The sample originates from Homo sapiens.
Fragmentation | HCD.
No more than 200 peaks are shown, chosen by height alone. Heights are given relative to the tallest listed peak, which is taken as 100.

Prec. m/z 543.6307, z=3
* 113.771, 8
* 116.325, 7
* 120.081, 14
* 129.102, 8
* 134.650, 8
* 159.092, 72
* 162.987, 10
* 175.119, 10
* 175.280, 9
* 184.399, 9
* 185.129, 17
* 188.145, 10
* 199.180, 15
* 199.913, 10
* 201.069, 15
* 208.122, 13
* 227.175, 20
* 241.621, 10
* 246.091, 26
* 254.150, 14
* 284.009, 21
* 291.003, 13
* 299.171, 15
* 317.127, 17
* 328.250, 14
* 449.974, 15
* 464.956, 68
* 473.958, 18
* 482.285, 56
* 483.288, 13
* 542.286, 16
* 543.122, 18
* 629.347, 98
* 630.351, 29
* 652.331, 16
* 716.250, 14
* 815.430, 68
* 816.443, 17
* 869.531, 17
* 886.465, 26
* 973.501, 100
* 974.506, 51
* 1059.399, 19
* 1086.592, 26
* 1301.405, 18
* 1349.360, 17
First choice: MNALLLSAWFGHLR
Reliability: 99%
Theoretical neutral mass: 1627.8657 Da
Error: +2.8 ppm
From protein: Ankyrin repeat and death domain-containing protein 1A (ANKDD1A, Q495B1)
Taxon: Homo sapiens
Precursor neutral mass: 1627.870 Da
Labelled peaks: y8 = 973.501, y5 = 629.347, Imm-W = 159.092, y6 = 815.430, y4 = 482.285, y8 M+1 = 974.506, y5 M+1 = 630.351, y7 = 886.465, y9 = 1086.592, b2 = 246.091, internal-LL = 227.175, internal-AL = 185.129, b3 = 317.127, internal-NAL = 299.171, internal-LL-CO = 199.180, Imm-F = 120.081, y4 M+1 = 483.288, y1 = 175.119